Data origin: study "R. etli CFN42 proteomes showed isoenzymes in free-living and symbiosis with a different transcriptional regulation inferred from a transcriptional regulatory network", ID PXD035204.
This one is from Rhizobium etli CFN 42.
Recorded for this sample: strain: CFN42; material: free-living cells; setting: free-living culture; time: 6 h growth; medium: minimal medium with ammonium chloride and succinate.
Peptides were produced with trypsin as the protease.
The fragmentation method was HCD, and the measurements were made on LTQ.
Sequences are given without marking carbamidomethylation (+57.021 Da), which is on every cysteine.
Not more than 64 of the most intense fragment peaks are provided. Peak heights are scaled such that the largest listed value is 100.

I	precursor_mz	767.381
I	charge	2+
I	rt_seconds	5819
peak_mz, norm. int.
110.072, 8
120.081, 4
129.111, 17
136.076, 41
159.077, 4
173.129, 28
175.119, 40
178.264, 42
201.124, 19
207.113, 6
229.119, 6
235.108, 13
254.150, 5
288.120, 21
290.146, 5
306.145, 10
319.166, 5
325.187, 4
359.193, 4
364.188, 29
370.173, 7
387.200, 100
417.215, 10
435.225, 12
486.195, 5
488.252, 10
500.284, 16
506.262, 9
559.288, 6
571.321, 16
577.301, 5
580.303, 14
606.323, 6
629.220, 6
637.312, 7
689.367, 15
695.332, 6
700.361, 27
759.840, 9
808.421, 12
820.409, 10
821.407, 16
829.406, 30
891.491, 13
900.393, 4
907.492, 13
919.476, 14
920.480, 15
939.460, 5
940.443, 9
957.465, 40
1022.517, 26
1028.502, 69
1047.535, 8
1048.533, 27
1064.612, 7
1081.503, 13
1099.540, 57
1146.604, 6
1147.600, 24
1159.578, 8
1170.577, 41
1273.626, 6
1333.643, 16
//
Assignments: 175.119 [y1], 290.146 [y2], 387.200 [y3], 500.284 [y4], 571.321 [y5], 700.361 [y6], 829.406 [y7], 957.465 [y8], 1028.502 [y9], 1099.540 [y10], 1170.577 [y11], 1333.643 [y12], 201.124 [b2], 364.188 [b3], 435.225 [b4], 506.262 [b5], 577.301 [b6], 370.173 [y3-17], 939.460 [y8-18], 940.443 [y8-17], 417.215 [b4-18], 488.252 [b5-18], 559.288 [b6-18], 173.129 [a2], 207.113 [internal YA-28], 235.108 [internal YA], 306.145 [internal YAA], 136.076 [imm Y]
Best hit: SLYAAAQEEAIPDR - 0.99
Calculated mass: 1532.7471 Da | Explained intensity: 62% | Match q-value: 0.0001 | Source protein: Hypothetical conserved protein (RHE_CH03274, Q2K548) | Residues: 34-47 | Species: Rhizobium etli | Stretches of unproven order: S1-L2